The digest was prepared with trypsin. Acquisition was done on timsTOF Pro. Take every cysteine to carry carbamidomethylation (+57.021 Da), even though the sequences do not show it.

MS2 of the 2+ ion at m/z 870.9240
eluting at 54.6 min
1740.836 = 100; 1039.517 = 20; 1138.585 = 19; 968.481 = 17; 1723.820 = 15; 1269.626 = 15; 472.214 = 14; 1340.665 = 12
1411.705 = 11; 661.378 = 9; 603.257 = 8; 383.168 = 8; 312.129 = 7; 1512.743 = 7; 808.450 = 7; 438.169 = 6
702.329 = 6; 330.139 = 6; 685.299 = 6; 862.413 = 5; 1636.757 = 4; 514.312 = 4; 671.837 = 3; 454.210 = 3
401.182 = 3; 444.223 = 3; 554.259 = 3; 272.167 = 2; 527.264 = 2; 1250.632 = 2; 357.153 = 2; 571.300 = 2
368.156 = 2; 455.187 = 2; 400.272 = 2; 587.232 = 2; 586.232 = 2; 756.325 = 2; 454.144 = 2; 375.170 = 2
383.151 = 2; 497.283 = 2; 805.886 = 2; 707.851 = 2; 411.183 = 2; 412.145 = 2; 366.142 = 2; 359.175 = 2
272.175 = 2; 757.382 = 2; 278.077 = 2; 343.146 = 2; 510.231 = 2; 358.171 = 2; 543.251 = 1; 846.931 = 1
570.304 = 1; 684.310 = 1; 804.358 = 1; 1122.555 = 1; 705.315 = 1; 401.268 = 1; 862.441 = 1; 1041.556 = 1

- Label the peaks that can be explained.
  y2+ at 272.18, y3+ at 400.27, y4+ at 514.31, y5+ at 661.38, y6+ at 808.45, y7+ at 968.48, y8+ at 1039.52, y9+ at 1138.59, y10+ at 1269.63, y11+ at 1340.67, y12+ at 1411.71, y13+ at 1512.74, b3+ at 330.14, b4+ at 401.18, b5+ at 472.21, b6+ at 603.26, b7+ at 702.33, y4-NH3+ at 497.28, b3-H2O+ at 312.13, b4-H2O+ at 383.17, b5-H2O+ at 454.21, b5-NH3+ at 455.19, b6-NH3+ at 586.23, b7-H2O+ at 684.31, b7-NH3+ at 685.30, a5+ at 444.22, precursor-NH3++ at 862.41, precursor+ at 1740.84, int(NTAA) at 358.17, int(TAAM) at 375.17

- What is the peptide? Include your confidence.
  NNTAAMVACFFNKPR
Certainty: firm, 99%